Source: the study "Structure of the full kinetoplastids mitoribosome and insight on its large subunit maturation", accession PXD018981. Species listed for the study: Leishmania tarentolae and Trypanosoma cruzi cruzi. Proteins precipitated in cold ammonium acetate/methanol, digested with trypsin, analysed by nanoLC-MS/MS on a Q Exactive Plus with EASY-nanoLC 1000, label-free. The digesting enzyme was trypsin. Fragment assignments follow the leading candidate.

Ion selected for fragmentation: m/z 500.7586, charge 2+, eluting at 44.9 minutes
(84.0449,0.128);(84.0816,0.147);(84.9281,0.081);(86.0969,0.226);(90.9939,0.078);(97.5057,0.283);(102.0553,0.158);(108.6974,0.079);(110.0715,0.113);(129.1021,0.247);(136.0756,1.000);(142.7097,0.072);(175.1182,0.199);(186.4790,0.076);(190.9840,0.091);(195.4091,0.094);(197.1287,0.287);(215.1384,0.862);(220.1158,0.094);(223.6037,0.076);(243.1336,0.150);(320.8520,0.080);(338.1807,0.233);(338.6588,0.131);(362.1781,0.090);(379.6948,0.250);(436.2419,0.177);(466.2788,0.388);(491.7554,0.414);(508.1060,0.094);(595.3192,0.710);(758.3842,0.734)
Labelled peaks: 175.1182 = y1 +R; 338.1807 = y2 +Y; 466.2788 = y3 +K; 595.3192 = y4 +E; 758.3842 = y5 +Y; 379.6948 = y5^2; 436.2419 = y6^2 +L; 243.1336 = b2 +EL; 102.0553 = a1; 215.1384 = a2; 491.7554 = precursor-H2O^2; 84.0449 = imm E-H2O; 84.0816 = imm K-NH3; 86.0969 = imm L/I; 136.0756 = imm Y
Leading candidate: ELYEKYR
Assignment confidence: 0.99
Also possible: n/a
Chemical formula: C46H69N11O14 | Theoretical neutral mass: 999.5025 Da | Mass error: +0.1 ppm | Bond coverage: 6 of 6 | Measured neutral mass: 999.503 Da